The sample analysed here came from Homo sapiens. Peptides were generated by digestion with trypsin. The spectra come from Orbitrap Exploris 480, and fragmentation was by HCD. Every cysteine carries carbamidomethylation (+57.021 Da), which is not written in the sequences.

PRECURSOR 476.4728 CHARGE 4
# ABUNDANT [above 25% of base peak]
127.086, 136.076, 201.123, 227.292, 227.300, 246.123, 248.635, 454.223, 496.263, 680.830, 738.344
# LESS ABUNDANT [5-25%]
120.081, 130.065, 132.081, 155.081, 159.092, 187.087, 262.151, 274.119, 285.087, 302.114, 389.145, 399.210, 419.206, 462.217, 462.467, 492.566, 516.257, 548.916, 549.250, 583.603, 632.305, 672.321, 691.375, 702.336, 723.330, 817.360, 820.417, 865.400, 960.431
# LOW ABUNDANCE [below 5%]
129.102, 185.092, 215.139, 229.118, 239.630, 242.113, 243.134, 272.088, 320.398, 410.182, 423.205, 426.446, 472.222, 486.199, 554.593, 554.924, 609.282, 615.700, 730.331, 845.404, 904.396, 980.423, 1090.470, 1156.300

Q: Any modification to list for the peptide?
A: No modification to report.

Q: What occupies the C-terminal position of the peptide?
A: Arginine, i.e. R.

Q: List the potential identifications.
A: GPSWDPFRDWYPHSR, probability 0.99

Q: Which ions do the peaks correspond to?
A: 120.081 [F immonium] | 127.086 [a2] | 136.076 [Y immonium] | 155.081 [b2] | 159.092 [W immonium] | 185.092 [internal PS] | 239.630 [y4-H2O²⁺] | 242.113 [b3] | 246.123 [internal SW-CO] | 248.635 [y4²⁺] | 262.151 [y2] | 274.119 [internal SW] | 302.114 [internal WD] | 389.145 [internal SWD] | 399.210 [y3] | 410.182 [b4-H2O] | 419.206 [internal FRD] | 423.205 [y6²⁺] | 454.223 [y10³⁺] | 462.217 [y14⁴⁺] | 462.467 [y14⁴⁺ 13C] | 472.222 [b8²⁺] | 486.199 [internal PSWD] | 492.566 [y11³⁺] | 496.263 [y4] | 516.257 [internal DPFR] | 554.593 [y12³⁺] | 554.924 [y12³⁺ 13C] | 583.603 [y13³⁺] | 632.305 [y9²⁺] | 672.321 [y10-NH3²⁺] | 680.830 [y10²⁺] | 702.336 [internal PFRDW] | 738.344 [y11²⁺] | 845.404 [y6] | 865.400 [internal PFRDWY] | 960.431 [y7]